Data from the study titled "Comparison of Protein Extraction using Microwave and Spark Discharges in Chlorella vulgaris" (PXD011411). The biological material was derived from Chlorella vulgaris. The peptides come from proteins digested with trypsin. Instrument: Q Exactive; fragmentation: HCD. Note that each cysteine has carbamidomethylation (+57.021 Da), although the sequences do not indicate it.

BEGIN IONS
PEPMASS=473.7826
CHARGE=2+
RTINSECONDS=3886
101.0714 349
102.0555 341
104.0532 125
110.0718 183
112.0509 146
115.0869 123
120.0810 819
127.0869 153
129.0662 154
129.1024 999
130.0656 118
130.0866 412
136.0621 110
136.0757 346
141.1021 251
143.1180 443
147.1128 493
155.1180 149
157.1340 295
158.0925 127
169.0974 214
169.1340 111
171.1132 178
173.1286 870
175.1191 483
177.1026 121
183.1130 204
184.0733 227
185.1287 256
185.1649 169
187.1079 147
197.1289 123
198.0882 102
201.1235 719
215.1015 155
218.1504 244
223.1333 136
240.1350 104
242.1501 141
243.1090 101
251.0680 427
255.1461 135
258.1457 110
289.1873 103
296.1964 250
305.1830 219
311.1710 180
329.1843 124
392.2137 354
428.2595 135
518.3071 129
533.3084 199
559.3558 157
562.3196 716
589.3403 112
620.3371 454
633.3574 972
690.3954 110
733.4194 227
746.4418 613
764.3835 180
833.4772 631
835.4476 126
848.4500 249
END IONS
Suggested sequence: LSLAGLSSAK, firm, 99%
Modified residues: none | Formula: C41H75N11O14 | Calculated monoisotopic mass: 945.5495 Da | Explained intensity: 46% | Cleavages seen: 8 of 9 | Residues the ladder does not order: G5-L6
Marked peaks:
- 147.1128: y1
- 218.1504: y2
- 305.1830: y3
- 392.2137: y4
- 562.3196: y6
- 633.3574: y7
- 746.4418: y8
- 833.4772: y9
- 201.1235: b2
- 129.1024: y1-H2O
- 130.0866: y1-NH3
- 183.1130: b2-H2O
- 296.1964: b3-H2O
- 173.1286: a2
- 240.1350: int. GLS-H2O
- 242.1501: int. LAG
- 258.1457: int. GLS
- 329.1843: int. SLAG